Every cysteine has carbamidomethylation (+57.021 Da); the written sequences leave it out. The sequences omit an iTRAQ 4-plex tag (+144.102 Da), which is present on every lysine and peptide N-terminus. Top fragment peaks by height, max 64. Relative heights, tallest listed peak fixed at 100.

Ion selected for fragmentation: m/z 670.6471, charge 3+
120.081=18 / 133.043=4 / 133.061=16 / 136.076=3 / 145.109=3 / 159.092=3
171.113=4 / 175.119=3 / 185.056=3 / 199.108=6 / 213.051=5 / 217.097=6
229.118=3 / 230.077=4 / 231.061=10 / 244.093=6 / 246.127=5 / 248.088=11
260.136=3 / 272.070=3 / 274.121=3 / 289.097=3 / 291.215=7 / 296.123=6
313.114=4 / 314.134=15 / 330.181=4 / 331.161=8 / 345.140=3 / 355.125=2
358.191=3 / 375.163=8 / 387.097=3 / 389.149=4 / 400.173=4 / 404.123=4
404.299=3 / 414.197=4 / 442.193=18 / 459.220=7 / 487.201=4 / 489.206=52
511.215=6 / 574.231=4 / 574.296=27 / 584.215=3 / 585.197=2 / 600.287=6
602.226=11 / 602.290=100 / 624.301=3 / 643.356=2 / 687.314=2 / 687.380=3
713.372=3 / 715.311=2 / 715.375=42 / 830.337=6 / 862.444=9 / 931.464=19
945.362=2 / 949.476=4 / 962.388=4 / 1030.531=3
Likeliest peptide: DDNIIFSVPTDQCIDN, probability 99%
Modifications: only the fixed ones | Theoretical neutral mass: 2008.9170 Da | Mass error: +1.2 ppm | Intensity explained: 79%
Annotation:
mz,ion
120.081,Imm-F
133.043,Imm-C(cam)
133.061,y1
145.109,whole tag
171.113,PT-CO internal
199.108,PT internal
229.118,ID internal
230.077,y2-H2O
231.061,y2-NH3
244.093,DQ internal
246.127,CI-CO internal
248.088,y2
260.136,b1
274.121,CI internal
289.097,QC internal
296.123,PTD-H2O internal
314.134,PTD internal
345.140,TDQ internal
375.163,b2
389.149,CID internal
404.123,DQC internal
442.193,PTDQ internal
489.206,b3
574.296,a4
602.226,PTDQC internal
602.290,b4
687.380,a5
715.311,PTDQCI internal
715.375,b5
862.444,b6
931.464,b7-H2O
945.362,y8-NH3
949.476,b7
962.388,y8
1030.531,b8-H2O

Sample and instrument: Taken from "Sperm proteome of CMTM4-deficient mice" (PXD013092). Sample source (organism): Mus musculus. Sample conditions: material: sperm; itraq mix: Cmtm4 knockout and wild type. For digestion, trypsin was used. Tandem mass spectra were obtained on Q Exactive.